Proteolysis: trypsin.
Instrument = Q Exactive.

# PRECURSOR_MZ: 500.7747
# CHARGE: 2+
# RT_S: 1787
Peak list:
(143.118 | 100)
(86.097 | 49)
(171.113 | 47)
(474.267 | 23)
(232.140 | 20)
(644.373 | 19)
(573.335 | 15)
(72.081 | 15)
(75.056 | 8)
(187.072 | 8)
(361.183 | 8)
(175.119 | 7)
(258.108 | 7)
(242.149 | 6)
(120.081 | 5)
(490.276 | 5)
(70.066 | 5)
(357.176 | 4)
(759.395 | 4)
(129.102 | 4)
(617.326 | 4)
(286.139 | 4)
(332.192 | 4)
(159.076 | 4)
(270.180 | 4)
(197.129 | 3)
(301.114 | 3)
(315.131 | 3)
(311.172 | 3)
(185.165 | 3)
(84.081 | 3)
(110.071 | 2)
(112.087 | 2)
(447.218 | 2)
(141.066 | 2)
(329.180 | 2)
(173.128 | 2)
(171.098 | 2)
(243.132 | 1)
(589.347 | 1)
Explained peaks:
* 175.119 = y1
* 232.140 = y2
* 361.183 = y3
* 474.267 = y4
* 573.335 = y5
* 644.373 = y6
* 759.395 = y7
* 171.113 = b2
* 242.149 = b3
* 357.176 = b4
* 143.118 = a2
* 329.180 = a4
* 159.076 = int(AD-CO)
* 187.072 = int(AD)
* 243.132 = int(LE)
* 258.108 = int(ADA)
* 286.139 = int(DAV)
* 72.081 = immonium V
* 86.097 = immonium L/I
* 112.087 = immonium R-NH3
Proposed sequence: GIADAVLEGR
P(correct): 99%
Monoisotopic mass: 999.5349 Da | Precursor error: -0.1 ppm | Backbone bonds with an ion: 8 of 9 | Measured neutral mass: 999.535 Da | Order not fixed by the main ion series: G1-I2